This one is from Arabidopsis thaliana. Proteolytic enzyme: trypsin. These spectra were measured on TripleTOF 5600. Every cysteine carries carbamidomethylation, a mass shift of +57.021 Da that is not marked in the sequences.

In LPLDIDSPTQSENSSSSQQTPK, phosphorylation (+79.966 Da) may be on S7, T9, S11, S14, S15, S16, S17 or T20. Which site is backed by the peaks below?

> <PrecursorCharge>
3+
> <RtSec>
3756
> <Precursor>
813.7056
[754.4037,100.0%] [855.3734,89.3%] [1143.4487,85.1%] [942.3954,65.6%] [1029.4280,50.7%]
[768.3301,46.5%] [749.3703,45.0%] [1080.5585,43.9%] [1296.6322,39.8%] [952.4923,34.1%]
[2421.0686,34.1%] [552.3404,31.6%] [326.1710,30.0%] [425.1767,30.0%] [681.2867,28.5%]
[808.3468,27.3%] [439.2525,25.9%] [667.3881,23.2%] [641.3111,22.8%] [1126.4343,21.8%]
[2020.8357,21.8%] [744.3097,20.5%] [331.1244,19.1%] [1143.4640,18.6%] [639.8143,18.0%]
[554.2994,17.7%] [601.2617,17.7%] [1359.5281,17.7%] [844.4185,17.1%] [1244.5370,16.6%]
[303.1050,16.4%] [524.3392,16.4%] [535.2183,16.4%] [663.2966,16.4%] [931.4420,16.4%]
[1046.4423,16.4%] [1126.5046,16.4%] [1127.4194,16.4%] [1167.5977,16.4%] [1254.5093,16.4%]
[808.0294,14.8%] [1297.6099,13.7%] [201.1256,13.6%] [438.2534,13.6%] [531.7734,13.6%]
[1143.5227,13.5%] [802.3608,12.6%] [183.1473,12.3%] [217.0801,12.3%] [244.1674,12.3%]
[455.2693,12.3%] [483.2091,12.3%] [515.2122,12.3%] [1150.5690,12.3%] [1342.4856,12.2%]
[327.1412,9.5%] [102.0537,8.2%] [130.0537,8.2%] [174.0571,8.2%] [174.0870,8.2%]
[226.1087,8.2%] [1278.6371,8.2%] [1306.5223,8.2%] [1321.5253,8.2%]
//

T20 is the site: LPLDIDSPTQSENSSSSQQT(ph)PK. Ion(s) y3 at 425.1767 and y5 at 681.2867: match for T20, no match for S17. Placement on T20 fits y3 at 425.1767, y5 at 681.2867 and y6 at 768.3301; placement on S16 does not. It is T20, and not S15, that fits y3 at 425.1767, y6 at 768.3301 and y7 at 855.3734.

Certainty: 98%
Assigned peaks: 102.05 = imm E; 183.15 = a2; 217.08 = int. SE; 244.17 = y2; 326.17 = int. PLD; 331.12 = int. SEN; 425.18 = y3; 439.25 = b4; 455.27 = y4-H3PO4; 515.21 = y9²⁺; 535.22 = y4-H2O; 552.34 = b5; 641.31 = int. PLDIDS; 663.30 = y5-H2O; 681.29 = y5; 744.31 = y13²⁺; 754.40 = b7; 768.33 = y6; 808.03 = precursor-NH3³⁺; 844.42 = y8-H3PO4; 855.37 = y7; 931.44 = y9-H3PO4; 942.40 = y8; 952.49 = b9; 1029.43 = y9; 1080.56 = b10; 1126.43 = y10-NH3; 1143.46 = y10; 1150.57 = b11-NH3; 1167.60 = b11; 1254.51 = y11-H2O; 1278.64 = b12-H2O; 1296.63 = b12; 1359.53 = y12